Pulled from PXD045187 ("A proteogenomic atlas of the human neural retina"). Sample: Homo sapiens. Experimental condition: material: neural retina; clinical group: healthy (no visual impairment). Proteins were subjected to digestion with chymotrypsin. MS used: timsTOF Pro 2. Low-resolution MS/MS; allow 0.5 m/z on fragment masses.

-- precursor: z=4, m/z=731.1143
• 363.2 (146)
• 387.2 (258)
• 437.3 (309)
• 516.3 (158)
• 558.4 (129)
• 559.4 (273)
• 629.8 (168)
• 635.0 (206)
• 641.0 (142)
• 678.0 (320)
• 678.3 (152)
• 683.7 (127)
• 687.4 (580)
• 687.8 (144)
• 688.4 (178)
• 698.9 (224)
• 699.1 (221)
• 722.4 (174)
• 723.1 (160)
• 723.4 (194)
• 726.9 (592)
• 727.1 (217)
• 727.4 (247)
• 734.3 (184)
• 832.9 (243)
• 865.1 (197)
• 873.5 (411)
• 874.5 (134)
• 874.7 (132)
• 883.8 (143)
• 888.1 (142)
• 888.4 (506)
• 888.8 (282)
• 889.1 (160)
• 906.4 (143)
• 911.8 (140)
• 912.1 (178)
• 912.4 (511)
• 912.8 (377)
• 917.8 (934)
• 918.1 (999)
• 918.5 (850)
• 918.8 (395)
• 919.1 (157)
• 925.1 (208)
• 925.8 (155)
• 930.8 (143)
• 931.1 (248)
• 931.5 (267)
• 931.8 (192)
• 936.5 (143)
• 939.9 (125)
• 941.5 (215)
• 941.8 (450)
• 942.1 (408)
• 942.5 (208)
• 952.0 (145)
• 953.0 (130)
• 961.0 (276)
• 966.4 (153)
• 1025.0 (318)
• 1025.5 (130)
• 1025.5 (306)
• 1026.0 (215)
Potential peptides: {"VASEEAFVKESKEETPGTEWEKVAQL": "99%"}
Mods: none
Formula: C129H201N31O46
Theoretical neutral mass: 2920.4342 Da
Measured neutral mass: 2920.428 Da
Labelled peaks:
387.2,b4
437.3,y7^2
516.3,b5
558.4,y5
687.4,y6
726.9,prec-18^4
734.3,b7
832.9,b15^2
873.5,y7
874.5,y7+i
888.4,b24^3
918.1,y24^3
941.8,y25^3
1025.0,b19^2